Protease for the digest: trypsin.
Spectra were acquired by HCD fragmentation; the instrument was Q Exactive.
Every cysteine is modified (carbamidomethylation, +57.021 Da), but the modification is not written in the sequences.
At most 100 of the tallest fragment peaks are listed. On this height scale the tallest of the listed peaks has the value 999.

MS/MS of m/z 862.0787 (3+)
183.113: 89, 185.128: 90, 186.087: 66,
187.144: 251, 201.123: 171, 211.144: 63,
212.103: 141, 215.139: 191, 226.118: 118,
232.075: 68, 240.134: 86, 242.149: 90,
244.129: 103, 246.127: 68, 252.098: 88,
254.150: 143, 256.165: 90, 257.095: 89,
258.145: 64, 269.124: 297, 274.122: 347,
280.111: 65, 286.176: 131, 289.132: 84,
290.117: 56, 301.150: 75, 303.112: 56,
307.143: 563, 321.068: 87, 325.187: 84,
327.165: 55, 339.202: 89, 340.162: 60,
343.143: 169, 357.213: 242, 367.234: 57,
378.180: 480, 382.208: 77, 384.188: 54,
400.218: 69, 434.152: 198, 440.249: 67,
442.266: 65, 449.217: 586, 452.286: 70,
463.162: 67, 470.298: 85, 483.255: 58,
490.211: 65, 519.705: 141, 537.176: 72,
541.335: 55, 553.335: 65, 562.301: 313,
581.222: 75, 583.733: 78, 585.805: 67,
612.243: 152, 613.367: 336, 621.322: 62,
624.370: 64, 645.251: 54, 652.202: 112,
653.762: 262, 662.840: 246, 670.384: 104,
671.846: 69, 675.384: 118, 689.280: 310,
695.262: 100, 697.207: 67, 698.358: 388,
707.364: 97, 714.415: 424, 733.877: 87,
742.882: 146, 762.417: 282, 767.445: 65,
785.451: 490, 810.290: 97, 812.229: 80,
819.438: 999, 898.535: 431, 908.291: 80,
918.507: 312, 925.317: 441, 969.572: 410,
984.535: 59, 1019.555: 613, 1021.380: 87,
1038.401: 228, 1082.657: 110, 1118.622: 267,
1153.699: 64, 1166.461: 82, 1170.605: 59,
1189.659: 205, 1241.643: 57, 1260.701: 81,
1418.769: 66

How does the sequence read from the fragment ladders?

For precursor m/z 862.0787 and charge 3+: neutral mass 2583.214 Da.

y ions: C-terminus first, starting mass water plus a proton (19.018):
y2 307.143: +288.125 = a gap, perhaps C(+57.02) + K
y3 378.180: +71.037 = A
y4 449.217: +71.037 = A
y5 562.301: +113.084 = L/I
y6 675.384: +113.083 = L/I
y7 762.417: +87.033 = S
y8 819.438: +57.021 = G
y9 918.507: +99.069 = V
y10 1019.555: +101.048 = T
y11 1118.622: +99.067 = V
y12 1189.659: +71.037 = A
y13 1260.701: +71.042 = A
y15 1418.769: +158.068 = a gap, perhaps A + S, or G + T
Gap between the last y ion and the whole peptide (MH+): 1165.45 = a gap, not read here

b ions, from the N-terminus, starting at a proton (1.007):
b2 274.122: +273.115 = a gap, perhaps C(+57.02) + L/I, or S + W
b3 434.152: +160.030 = C(+57.02)
b4 581.222: +147.070 = F
b5 695.262: +114.040 = N
b6 810.290: +115.028 = D
b7 925.317: +115.027 = D
b8 1038.401: +113.084 = L/I
b9 1166.461: +128.060 = Q

Combined: (273.115 Da)CFNDDLQ(158.068 Da)AAVTVGSLLAA(288.125 Da). These steps give only the mass of each gap. Leu and Ile weigh the same, so both are written L.

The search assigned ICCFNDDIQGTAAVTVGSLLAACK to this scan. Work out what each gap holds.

- IC(+57.02): calculated 273.115, observed 273.115
- GT: calculated 158.069, observed 158.068
- C(+57.02)K: calculated 288.126, observed 288.125
Calculated mass 2583.213 Da; observed 2583.214 Da.

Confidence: 99%
What each peak is: 819.44 -> y8, 1019.56 -> y10, 449.22 -> y4, 307.14 -> y2, 378.18 -> y3, 925.32 -> b7, 274.12 -> b2, 562.30 -> y5, 918.51 -> y9, 762.42 -> y7, 1118.62 -> y11, 357.21 -> int(VTVG), 1038.40 -> b8, 1189.66 -> y12, 434.15 -> b3, 201.12 -> int(VT), 675.38 -> y6, 226.12 -> int(TAA-H2O), 244.13 -> int(TAA), 695.26 -> b5, 810.29 -> b6, 185.13 -> int(LA), 256.17 -> int(LAA), 242.15 -> int(IQ), 183.11 -> int(VT-H2O), 321.07 -> int(CC), 1021.38 -> b8-NH3, 240.13 -> int(TVG-H2O), 289.13 -> y2-H2O, 1166.46 -> b9, 1260.70 -> y13, 908.29 -> b7-NH3, 301.15 -> int(GTAA), 581.22 -> b4, 537.18 -> int(CFND), 400.22 -> int(IQGT), 246.13 -> a2, 232.08 -> int(AC), 1418.77 -> y15, 186.09 -> int(QG), 258.15 -> int(TVG), 290.12 -> y2-NH3, 303.11 -> int(AAC)